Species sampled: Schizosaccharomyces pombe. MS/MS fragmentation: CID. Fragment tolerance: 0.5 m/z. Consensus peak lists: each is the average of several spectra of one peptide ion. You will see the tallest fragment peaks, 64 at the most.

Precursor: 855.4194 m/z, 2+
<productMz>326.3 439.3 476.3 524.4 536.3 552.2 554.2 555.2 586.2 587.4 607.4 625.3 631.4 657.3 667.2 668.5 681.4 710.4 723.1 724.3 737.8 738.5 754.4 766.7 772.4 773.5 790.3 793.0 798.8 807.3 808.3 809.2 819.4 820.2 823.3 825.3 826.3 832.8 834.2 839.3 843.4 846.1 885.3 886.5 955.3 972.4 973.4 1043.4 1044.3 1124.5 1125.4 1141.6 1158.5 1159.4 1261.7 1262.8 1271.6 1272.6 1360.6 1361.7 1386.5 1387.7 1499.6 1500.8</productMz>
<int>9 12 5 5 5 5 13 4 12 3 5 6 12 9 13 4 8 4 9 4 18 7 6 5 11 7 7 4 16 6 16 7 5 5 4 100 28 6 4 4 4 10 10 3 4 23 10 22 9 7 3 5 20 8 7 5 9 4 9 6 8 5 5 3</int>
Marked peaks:
ion	m/z
y8	825.3
y8 13C	826.3
y9	972.4
y10	1043.4
y11	1158.5
b14^2	737.8
y8-NH3	808.3
y15^2	798.8
b6	667.2
b4	439.3
b12^2	631.4
y5	586.2
b8	885.3
y9 13C	973.4
y6	657.3
y10 13C	1044.3
y12	1271.6
b13	1360.6
y11 13C	1159.4
y13	1386.5
b7	738.5
b11	1124.5
b12	1261.7
y8-NH3 13C	809.2
y8-H2O	807.3
b13 13C	1361.7
a5	524.4
y13 13C	1387.7
y14	1499.6
b12 13C	1262.8
b5	552.2
y9-NH3	955.3
y12 13C	1272.6
b11 13C	1125.4
Likeliest peptide: IPLDLDAFPAAHVNGC(cam), very strong
PTMs: carbamidomethylation on C16
Source protein: Uncharacterized hydrolase C25B8.12c (SPAC25B8.12c, Q9UTA6)
Organism: Schizosaccharomyces pombe
Residues the ladder does not order: P9-A10, G15-C16